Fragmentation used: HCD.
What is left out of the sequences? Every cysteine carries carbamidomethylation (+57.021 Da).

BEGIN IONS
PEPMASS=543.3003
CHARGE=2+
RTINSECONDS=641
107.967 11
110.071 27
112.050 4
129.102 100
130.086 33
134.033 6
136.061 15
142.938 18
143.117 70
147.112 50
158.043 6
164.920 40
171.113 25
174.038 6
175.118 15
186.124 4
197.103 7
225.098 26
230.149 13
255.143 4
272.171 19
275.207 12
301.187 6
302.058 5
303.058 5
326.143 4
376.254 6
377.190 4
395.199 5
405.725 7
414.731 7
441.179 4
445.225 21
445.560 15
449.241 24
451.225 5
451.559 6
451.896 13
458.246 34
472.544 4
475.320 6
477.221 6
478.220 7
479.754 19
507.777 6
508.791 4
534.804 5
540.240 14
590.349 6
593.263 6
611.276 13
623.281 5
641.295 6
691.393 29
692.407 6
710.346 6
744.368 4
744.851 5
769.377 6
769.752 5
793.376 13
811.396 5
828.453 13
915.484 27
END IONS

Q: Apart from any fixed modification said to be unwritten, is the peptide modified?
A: No, none.

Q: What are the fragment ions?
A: 129.10 [y1-H2O] | 143.12 [a2] | 147.11 [y1] | 458.25 [y8²⁺] | 130.09 [y1-NH3] | 691.39 [y6] | 915.48 [y8] | 110.07 [imm. H] | 225.10 [SH internal] | 171.11 [b2] | 449.24 [y8-H2O²⁺] | 230.15 [a3] | 828.45 [y7] | 611.28 [b6] | 793.38 [b8-H2O] | 275.21 [y2] | 197.10 [SH-CO internal] | 414.73 [y7²⁺] | 405.73 [y7-H2O²⁺] | 475.32 [y4] | 590.35 [y5] | 710.35 [b7] | 507.78 [y9²⁺] | 593.26 [b6-H2O] | 376.25 [y3] | 811.40 [b8] | 395.20 [b4] | 326.14 [SHT internal] | 377.19 [b4-H2O]

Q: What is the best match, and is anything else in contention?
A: AVSHTDVTKK [99%]

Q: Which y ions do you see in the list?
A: y1, y2, y3, y4, y5, y6, y7, y8 and y9.

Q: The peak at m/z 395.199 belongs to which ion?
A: m/z: 395.199 | Ion: b4 | Description: the first 4 residues (AVSH), charge 1+

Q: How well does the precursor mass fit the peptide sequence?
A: Calculated m/z: 543.3011; error: -1.5 ppm.

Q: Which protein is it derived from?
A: Lysine-specific demethylase 3A (KDM3A, Q9Y4C1), residues 50 to 59.